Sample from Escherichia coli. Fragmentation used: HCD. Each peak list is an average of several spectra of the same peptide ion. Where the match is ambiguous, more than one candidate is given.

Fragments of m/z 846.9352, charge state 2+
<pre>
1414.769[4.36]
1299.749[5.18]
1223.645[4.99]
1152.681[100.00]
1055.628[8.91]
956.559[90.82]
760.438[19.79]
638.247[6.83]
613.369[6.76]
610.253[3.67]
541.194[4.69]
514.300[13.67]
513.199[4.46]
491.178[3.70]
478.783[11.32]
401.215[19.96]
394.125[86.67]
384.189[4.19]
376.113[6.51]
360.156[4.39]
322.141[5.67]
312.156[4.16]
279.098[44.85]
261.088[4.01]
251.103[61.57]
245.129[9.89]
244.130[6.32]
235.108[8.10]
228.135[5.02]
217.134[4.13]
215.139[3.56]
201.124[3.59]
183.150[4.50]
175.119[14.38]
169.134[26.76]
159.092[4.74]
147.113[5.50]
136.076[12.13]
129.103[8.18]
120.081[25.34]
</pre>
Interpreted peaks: Imm-F (120.081), Imm-Y (136.076), y1 (175.119), FP-CO internal (217.134), FP internal (245.129), a2 (251.103), b2-H2O (261.088), b2 (279.098), DFP internal (360.156), b3-H2O (376.113), y3-NH3 (384.189), b3 (394.125), y3 (401.215), y8++ (478.783), a4 (513.199), y4 (514.300), b4 (541.194), a5 (610.253), y5 (613.369), b5 (638.247), y6 (760.438), y8 (956.559), y9 (1055.628), y10 (1152.681), y11 (1299.749), y12 (1414.769)
First choice: DYDFPVPVFVLPER - 99%
Modified residues: none
Elemental formula: C82H117N17O22
Matched intensity: 86%
Bonds covered: 10 of 13
Protein: Type I restriction enzyme EcoKI endonuclease subunit (hsdR, P08956)
Protein positions: 125-138
Taxon: Escherichia coli
Residues the ladder does not order: D1-Y2, P7-V8, P12-E13